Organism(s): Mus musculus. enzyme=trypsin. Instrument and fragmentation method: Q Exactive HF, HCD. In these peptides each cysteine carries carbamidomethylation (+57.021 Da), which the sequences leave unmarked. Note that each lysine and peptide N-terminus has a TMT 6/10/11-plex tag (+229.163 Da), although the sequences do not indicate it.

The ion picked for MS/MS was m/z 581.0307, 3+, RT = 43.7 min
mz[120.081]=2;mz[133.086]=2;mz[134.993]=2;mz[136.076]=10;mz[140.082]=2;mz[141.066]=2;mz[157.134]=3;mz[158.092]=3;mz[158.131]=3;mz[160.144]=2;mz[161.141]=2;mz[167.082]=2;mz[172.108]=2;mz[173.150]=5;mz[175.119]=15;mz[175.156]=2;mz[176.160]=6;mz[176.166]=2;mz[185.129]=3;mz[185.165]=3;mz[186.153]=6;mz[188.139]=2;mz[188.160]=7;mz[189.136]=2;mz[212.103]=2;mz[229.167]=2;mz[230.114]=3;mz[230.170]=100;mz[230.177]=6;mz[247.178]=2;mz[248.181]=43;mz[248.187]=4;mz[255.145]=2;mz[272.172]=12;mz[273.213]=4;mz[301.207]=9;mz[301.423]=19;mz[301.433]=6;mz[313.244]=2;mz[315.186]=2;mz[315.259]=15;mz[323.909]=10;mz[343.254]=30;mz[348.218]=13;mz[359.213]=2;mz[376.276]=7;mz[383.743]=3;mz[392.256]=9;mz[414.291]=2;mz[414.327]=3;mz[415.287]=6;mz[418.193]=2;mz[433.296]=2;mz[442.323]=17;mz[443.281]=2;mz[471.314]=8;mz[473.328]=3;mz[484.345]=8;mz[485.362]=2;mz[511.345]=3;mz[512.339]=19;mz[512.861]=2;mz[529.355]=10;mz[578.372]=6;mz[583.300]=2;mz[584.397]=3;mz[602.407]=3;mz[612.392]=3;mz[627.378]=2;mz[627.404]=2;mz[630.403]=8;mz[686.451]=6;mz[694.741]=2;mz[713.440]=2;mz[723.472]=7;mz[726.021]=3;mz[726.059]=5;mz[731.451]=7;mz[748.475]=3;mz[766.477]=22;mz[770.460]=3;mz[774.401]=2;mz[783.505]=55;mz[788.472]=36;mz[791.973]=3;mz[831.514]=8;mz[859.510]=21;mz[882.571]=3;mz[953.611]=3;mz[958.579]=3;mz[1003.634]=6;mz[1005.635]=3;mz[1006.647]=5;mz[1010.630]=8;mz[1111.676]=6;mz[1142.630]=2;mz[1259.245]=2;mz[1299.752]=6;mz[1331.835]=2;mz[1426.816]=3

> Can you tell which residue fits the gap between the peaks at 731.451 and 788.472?
The residue matching the gap of 57.021 is glycine (G), residue mass 57.021.

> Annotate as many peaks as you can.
[(175.119, "y1 +R"), (272.172, "y2 +P"), (686.451, "y4 +GK"), (783.505, "y5 +P"), (392.256, "y5^2"), (882.571, "y6 +V"), (953.611, "y7 +A"), (1010.630, "y8 +G"), (1111.676, "y9 +T"), (1299.752, "y11 +ST"), (343.254, "b1 +L"), (442.323, "b2 +V"), (529.355, "b3 +S"), (630.403, "b4 +T"), (731.451, "b5 +T"), (788.472, "b6 +G"), (859.510, "b7 +A"), (958.579, "b8 +V"), (158.092, "y1-NH3"), (255.145, "y2-NH3"), (766.477, "y5-NH3"), (383.743, "y5-NH3^2"), (511.345, "b3-H2O"), (612.392, "b4-H2O"), (713.440, "b5-H2O"), (770.460, "b6-H2O"), (315.259, "a1"), (414.327, "a2"), (602.407, "a4"), (831.514, "a7"), (212.103, "TGA-H2O internal"), (230.114, "TGA internal"), (415.287, "GK internal"), (512.339, "PGK internal"), (230.170, "whole tag")]

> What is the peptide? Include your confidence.
LVSTTGAVPGKPR
How sure: 0.99

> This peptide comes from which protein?
Receptor-type tyrosine-protein phosphatase delta (Ptprd, Q64487), residues 816 to 828.